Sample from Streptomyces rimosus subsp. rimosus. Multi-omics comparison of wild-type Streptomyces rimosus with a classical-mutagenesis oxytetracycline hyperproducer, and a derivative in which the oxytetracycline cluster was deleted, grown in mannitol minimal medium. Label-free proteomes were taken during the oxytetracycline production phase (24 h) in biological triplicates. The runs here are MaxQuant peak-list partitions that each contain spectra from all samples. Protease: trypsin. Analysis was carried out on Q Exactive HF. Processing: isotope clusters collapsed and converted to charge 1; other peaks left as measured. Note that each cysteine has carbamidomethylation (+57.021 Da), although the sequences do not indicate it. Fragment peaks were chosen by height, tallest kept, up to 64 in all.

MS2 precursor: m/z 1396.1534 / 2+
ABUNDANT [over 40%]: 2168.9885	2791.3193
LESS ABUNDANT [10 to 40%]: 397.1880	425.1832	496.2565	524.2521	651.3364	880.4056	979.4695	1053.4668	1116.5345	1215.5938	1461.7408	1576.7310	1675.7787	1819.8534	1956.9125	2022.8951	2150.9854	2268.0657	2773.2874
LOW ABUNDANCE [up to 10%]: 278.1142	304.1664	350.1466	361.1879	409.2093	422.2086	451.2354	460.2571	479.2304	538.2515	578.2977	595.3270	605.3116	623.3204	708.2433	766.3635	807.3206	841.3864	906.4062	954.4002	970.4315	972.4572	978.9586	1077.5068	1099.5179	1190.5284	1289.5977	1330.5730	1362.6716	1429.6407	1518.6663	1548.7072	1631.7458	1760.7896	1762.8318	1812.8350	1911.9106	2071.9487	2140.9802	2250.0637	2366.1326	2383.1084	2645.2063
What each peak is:
| m/z | ion |
|---|---|
| 409.2093 | y3+ |
| 538.2515 | y4+ |
| 651.3364 | y5+ |
| 766.3635 | y6+ |
| 880.4056 | y7+ |
| 979.4695 | y8+ |
| 1116.5345 | y9+ |
| 1215.5938 | y10+ |
| 1362.6716 | y11+ |
| 1461.7408 | y12+ |
| 1762.8318 | y15+ |
| 1819.8534 | y16+ |
| 1956.9125 | y17+ |
| 978.9586 | y17++ |
| 2071.9487 | y18+ |
| 2168.9885 | y19+ |
| 2268.0657 | y20+ |
| 278.1142 | b3+ |
| 425.1832 | b4+ |
| 524.2521 | b5+ |
| 623.3204 | b6+ |
| 972.4572 | b9+ |
| 1330.5730 | b13+ |
| 1429.6407 | b14+ |
| 1675.7787 | b16+ |
| 1812.8350 | b17+ |
| 1911.9106 | b18+ |
| 2140.9802 | b20+ |
| 2383.1084 | b22+ |
| 2645.2063 | b24+ |
| 1099.5179 | y9-NH3+ |
| 2150.9854 | y19-H2O+ |
| 2250.0637 | y20-H2O+ |
| 605.3116 | b6-H2O+ |
| 397.1880 | a4+ |
| 496.2565 | a5+ |
| 595.3270 | a6+ |
| 2791.3193 | precursor+ |
| 304.1664 | GFV internal |
| 350.1466 | PDH internal |
Peptide call: GYGFVVPDHGGEDVFVHVNDLEFDK 99%
Modifications: none
Theoretical neutral mass: 2790.2926 Da
Precursor error: -0.1 ppm
Matched intensity: 80%
Backbone bonds with an ion: 19 of 24
Protein's organism: Streptomyces rimosus
Neutral mass: 2790.292 Da
Residues whose order the peaks leave open: G1-G3, G11-D13, F23-D24